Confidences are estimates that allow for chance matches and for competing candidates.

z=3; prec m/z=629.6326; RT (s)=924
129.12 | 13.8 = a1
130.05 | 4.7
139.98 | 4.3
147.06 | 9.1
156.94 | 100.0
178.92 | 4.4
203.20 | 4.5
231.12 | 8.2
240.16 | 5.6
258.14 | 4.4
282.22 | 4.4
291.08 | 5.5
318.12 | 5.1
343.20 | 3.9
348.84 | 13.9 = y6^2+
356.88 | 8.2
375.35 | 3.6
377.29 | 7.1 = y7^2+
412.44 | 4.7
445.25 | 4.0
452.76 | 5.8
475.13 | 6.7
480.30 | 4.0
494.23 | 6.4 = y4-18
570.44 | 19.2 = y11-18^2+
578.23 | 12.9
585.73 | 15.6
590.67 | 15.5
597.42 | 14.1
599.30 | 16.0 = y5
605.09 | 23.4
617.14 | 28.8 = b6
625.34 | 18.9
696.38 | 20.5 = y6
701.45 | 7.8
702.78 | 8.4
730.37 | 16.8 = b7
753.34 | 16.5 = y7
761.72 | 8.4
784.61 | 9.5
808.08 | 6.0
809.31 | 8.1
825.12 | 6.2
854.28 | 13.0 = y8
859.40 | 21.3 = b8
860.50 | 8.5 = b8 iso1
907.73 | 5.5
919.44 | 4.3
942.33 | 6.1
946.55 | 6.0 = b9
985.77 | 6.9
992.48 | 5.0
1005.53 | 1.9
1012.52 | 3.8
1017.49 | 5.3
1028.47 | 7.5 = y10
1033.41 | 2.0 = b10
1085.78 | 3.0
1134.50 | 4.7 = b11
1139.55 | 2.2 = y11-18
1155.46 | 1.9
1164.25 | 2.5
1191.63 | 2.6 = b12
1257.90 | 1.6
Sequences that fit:
* RASQSSLESSTGPSYSRS | 0.99
Modified residues: none
Error: -0.3 ppm
Bond coverage: 8 of 17
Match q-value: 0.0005
Neutral mass: 1885.876 Da
Residues whose order the peaks leave open: R1-S6, S14-S18

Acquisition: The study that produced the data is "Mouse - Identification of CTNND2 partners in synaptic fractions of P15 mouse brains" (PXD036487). Biological source: Mus musculus. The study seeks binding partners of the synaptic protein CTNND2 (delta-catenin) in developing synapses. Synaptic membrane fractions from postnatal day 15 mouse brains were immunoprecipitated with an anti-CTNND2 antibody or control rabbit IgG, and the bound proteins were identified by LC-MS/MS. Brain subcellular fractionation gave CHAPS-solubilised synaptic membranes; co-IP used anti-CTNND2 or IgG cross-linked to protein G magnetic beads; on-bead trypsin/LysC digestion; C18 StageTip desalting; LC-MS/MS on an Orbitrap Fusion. Sample conditions: strain: Swiss; material: brain synaptic membrane fraction; time: postnatal day 15. Peptides were produced with trypsin as the protease. Spectra were recorded on Orbitrap Fusion using HCD fragmentation. Fragments were measured at unit resolution, so match them within 0.5 m/z.